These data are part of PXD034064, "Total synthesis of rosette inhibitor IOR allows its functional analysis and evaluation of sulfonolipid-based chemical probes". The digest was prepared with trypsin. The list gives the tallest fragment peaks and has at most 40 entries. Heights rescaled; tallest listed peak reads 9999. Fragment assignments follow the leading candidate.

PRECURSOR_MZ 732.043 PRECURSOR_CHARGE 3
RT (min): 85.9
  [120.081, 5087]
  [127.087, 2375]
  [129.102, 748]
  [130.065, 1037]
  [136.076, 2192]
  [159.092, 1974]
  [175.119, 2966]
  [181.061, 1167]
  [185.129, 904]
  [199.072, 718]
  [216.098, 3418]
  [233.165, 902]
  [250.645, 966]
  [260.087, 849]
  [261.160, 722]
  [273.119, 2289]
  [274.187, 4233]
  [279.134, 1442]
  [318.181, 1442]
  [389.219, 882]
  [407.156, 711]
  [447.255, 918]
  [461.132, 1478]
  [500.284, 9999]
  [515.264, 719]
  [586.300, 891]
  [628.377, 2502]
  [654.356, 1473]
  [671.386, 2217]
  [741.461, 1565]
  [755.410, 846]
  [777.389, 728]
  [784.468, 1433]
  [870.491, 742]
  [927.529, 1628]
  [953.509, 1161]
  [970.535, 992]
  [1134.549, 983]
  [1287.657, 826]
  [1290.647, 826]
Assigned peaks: no ion series assigned
Match: none found
Neutral mass: 2193.107 Da